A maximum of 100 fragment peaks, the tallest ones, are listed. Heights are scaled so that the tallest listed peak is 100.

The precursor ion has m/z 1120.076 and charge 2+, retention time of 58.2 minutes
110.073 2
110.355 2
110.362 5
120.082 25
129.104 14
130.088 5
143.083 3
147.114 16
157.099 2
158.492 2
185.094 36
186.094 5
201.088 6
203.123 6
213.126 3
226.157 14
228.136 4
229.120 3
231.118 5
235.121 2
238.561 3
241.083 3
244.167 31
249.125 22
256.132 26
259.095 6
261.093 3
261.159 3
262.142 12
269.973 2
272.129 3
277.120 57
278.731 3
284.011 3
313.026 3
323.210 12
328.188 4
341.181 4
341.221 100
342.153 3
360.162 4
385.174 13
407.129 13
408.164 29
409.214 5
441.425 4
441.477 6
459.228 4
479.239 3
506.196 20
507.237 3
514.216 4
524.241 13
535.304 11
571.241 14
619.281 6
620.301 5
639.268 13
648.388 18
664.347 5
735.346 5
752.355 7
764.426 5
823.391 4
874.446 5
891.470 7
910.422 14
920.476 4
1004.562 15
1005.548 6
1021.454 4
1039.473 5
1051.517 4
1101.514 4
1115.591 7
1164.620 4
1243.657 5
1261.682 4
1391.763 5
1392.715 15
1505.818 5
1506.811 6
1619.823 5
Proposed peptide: FEMVLDLMQQLQDLGHPPK, 0.99
PTMs: none
Theoretical neutral mass: 2238.1177 Da
Bond coverage: 11 of 18
Protein's organism: Homo sapiens
Order taken from the database: F1-E2, V4-L5, L7-Q10, Q12-D13, G15-H16
Matched peaks: {"147.114": "y1", "244.167": "y2", "341.221": "y3", "535.304": "y5", "648.388": "y6", "891.470": "y8", "1004.562": "y9", "1619.823": "y14", "277.120": "b2", "408.164": "b3", "735.346": "b6", "129.104": "y1-H2O", "130.088": "y1-NH3", "226.157": "y2-H2O", "323.210": "y3-H2O", "874.446": "y8-NH3", "1115.591": "y10-NH3", "1243.657": "y11-NH3", "249.125": "a2", "203.123": "int(MV-CO)", "229.120": "int(LD)", "231.118": "int(MV)", "235.121": "int(HP)", "261.093": "int(EM)", "328.188": "int(VLD)", "342.153": "int(EMV-H2O)", "360.162": "int(EMV)", "459.228": "int(MVLD)", "110.073": "Imm-H", "120.082": "Imm-F"}

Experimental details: Biological source: Homo sapiens. The enzyme used for digestion was trypsin. Note that fragmentation was by HCD.